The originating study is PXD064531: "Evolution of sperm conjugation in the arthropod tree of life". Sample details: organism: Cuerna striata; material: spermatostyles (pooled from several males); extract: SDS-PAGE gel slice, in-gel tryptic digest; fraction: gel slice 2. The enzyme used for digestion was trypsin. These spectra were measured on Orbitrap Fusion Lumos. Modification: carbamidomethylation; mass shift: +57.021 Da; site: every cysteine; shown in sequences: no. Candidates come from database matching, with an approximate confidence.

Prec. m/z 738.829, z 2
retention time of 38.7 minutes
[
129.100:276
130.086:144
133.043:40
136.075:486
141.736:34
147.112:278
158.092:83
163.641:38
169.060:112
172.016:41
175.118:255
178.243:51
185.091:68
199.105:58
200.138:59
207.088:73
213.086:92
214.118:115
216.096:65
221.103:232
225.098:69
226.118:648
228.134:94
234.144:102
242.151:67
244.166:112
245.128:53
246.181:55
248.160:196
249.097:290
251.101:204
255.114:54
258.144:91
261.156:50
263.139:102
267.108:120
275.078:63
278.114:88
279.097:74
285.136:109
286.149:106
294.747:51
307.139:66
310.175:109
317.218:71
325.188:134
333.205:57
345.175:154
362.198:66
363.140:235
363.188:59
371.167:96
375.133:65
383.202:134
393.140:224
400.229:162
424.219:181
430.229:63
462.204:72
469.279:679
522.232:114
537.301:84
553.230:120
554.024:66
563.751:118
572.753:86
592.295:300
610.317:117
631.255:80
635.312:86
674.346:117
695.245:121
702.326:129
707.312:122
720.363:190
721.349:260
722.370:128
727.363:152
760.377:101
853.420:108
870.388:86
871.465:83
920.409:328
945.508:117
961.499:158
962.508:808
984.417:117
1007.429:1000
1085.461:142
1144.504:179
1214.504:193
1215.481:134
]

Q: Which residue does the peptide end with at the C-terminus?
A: K, that is, lysine.

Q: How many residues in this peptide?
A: 12 residues.

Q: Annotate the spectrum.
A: 147.112 [y1+]; 234.144 [y2+]; 363.188 [y3+]; 592.295 [y5+]; 707.312 [y6+]; 870.388 [y7+]; 984.417 [y8+]; 1085.461 [y9+]; 1214.504 [y10+]; 263.139 [b2+]; 129.100 [y1-H2O+]; 130.086 [y1-NH3+]; 345.175 [y3-H2O+]; 245.128 [b2-H2O+]; 136.075 [Imm-Y]

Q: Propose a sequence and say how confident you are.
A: YVETNYDTQESK
Confidence: confident

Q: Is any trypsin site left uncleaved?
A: No missed cleavages.

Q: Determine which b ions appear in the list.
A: b2.

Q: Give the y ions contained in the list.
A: y1, y2, y3, y5, y6, y7, y8, y9 and y10.